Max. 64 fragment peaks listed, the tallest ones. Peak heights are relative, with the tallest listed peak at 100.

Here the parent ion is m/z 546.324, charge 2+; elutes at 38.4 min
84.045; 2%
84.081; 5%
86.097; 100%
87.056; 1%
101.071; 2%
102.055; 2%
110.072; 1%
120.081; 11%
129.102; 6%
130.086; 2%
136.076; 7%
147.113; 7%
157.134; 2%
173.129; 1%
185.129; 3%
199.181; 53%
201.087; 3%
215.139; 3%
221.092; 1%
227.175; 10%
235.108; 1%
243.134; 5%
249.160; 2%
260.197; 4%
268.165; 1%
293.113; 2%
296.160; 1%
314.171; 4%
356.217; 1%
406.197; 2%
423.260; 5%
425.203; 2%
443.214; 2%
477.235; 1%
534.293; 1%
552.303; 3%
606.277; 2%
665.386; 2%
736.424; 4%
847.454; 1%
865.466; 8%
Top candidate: LIEAIEYLK (secure, 99%)
Molecular formula: C52H86N10O15 | Calculated monoisotopic mass: 1090.6274 Da | Intensity explained: 91% | Bonds covered: 7 of 8 | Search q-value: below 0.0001 | Organism: Aliivibrio salmonicida | Order not shown by the fragments: none
Peak assignments:
84.045; 2% "Imm-E-H2O"
84.081; 5% "Imm-K-NH3"
86.097; 100% "Imm-L/I"
87.056; 1% "?"
101.071; 2% "?"
102.055; 2% "Imm-E"
110.072; 1% "?"
120.081; 11% "?"
129.102; 6% "y1-H2O"
130.086; 2% "y1-NH3"
136.076; 7% "Imm-Y"
147.113; 7% "y1"
157.134; 2% "int AI-CO"
173.129; 1% "?"
185.129; 3% "int AI"
199.181; 53% "a2"
201.087; 3% "int EA"
215.139; 3% "int IE-CO"
221.092; 1% "?"
227.175; 10% "b2"
235.108; 1% "?"
243.134; 5% "int IE"
249.160; 2% "?"
260.197; 4% "y2"
268.165; 1% "?"
293.113; 2% "int EY"
296.160; 1% "int IEA-H2O"
314.171; 4% "int IEA"
356.217; 1% "b3"
406.197; 2% "int IEY"
423.260; 5% "y3"
425.203; 2% "?"
443.214; 2% "int EAIE"
477.235; 1% "int AIEY"
534.293; 1% "y4-H2O"
552.303; 3% "y4"
606.277; 2% "?"
665.386; 2% "y5"
736.424; 4% "y6"
847.454; 1% "y7-H2O"
865.466; 8% "y7"

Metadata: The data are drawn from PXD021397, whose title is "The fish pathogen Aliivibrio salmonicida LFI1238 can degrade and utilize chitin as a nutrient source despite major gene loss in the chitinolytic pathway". The sample was taken from Aliivibrio salmonicida LFI1238. Recorded for this sample: strain: LFI1238; medium: minimal medium with 1% beta-chitin as sole carbon source; time: mid-exponential phase. Digestion protease: trypsin. MS/MS on Q Exactive, fragmentation by HCD.